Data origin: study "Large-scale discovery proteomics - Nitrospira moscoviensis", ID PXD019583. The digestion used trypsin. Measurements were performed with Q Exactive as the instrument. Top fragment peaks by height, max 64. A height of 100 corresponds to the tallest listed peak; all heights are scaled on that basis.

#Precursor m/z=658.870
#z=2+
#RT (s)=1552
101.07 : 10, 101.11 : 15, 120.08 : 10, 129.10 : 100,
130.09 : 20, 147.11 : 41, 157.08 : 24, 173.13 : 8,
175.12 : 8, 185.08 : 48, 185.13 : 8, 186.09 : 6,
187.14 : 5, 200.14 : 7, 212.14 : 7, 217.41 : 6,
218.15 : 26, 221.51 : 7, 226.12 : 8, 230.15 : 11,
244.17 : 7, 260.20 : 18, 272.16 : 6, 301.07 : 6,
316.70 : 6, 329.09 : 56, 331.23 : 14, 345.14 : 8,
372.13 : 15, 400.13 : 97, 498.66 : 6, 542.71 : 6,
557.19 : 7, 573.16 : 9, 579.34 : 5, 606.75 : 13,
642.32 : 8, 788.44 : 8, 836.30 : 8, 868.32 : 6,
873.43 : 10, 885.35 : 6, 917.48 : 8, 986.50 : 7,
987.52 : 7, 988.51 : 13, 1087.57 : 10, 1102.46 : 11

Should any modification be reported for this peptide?
No, there is none to report.

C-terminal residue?
Lysine, symbol K.

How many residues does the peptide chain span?
12 residues in total.

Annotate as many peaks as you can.
147.11 (y1) | 218.15 (y2) | 331.23 (y3) | 788.44 (y7) | 917.48 (y8) | 988.51 (y9) | 1087.57 (y10) | 230.15 (b2) | 873.43 (b8) | 986.50 (b9) | 129.10 (y1-H2O) | 130.09 (y1-NH3) | 200.14 (y2-H2O) | 212.14 (b2-H2O) | 101.11 (a1) | 272.16 (internal TVA) | 345.14 (internal SEQ) | 101.07 (imm. Q)

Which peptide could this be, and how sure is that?
KTVAESEQLLAK
Certainty: confident, 99%
Next best: none

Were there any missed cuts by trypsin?
Yes, 1; the enzyme did not cut after K1.